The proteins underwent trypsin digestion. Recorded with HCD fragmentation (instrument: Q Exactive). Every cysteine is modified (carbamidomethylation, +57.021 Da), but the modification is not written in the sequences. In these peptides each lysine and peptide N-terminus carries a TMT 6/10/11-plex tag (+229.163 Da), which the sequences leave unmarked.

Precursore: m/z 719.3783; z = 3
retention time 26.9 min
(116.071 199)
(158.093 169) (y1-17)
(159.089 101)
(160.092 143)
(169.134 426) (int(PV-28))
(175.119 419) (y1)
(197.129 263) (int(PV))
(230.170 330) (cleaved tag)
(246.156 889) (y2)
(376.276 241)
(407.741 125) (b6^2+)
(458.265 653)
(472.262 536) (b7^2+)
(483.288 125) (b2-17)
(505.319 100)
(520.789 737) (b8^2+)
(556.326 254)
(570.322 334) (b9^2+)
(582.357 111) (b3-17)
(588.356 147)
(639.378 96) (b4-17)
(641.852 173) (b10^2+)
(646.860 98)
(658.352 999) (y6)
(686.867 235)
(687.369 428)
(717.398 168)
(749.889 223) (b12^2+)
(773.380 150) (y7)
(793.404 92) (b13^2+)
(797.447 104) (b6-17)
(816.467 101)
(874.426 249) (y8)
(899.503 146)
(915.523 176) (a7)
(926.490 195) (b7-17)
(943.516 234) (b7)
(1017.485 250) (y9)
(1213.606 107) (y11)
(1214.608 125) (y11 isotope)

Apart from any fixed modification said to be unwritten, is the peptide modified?
Yes. Modification list: methylation on E10.

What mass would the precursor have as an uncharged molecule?
Evaluating 3 × (m/z − 1.00728) gives 2155.113 Da.

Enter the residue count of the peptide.
18 residues long.

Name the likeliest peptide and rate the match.
NRVGTGEPVE(me)TDSPVEAR (prob. 90%)

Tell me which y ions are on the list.
y1, y2, y6, y7, y8, y9 and y11.

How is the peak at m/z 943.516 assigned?
The peak at m/z 943.516 comes from b7, that is, the first 7 residues (NRVGTGE), charge 1+.